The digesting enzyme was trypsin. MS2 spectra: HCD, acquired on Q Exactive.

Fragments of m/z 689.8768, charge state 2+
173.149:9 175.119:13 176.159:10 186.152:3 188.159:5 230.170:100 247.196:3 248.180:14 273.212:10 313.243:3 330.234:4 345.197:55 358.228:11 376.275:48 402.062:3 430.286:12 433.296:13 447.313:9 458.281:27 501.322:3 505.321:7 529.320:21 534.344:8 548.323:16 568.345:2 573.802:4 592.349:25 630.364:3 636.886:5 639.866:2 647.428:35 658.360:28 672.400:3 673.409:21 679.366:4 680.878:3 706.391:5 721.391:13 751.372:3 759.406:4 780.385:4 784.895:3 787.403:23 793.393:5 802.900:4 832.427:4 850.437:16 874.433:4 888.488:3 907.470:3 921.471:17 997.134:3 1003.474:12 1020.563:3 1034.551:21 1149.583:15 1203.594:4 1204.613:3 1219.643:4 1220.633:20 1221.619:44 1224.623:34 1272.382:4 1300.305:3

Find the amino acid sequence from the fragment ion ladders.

The precursor, m/z 689.8768 with charge state 2+, has neutral mass 1377.739 Da.

Here is the y series, read from the C-terminus and starting from water plus a proton (19.018):
y1 376.275: +357.257 = K(+229.16)
y2 505.321: +129.046 = E
y3 592.349: +87.028 = S
y4 721.391: +129.042 = E
y5 850.437: +129.046 = E
y6 921.471: +71.034 = A
y7 1034.551: +113.080 = L/I
MH+ - last y ion: 344.20 = D with the terminal +229.16

Reading from the N-terminal end, the b series starts at a proton (1.007):
b1 345.197: +344.190 = D with the terminal +229.16
b2 458.281: +113.084 = L/I
b3 529.320: +71.039 = A
b4 658.360: +129.040 = E
b5 787.403: +129.043 = E
b6 874.433: +87.030 = S
b7 1003.474: +129.041 = E
Going from the last b ion to the whole peptide (MH+ minus water): 357.26 = K(+229.16)

The match is the peptide [TMT6plex]-DLAEESEK[TMT6plex]. Its calculated mass is 1377.739 Da. Telling L from I takes more than these masses.

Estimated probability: 99%
Assignments:
* 230.170 = intact tag
* 345.197 = b1
* 376.275 = y1
* 658.360 = b4
* 458.281 = b2
* 592.349 = y3
* 787.403 = b5
* 1034.551 = y7
* 529.320 = b3
* 921.471 = y6
* 850.437 = y5
* 721.391 = y4
* 1003.474 = b7
* 430.286 = a2
* 505.321 = y2
* 759.406 = a5
* 874.433 = b6
* 832.427 = y5-H2O
* 680.878 = parent-H2O^2
* 501.322 = a3
* 630.364 = a4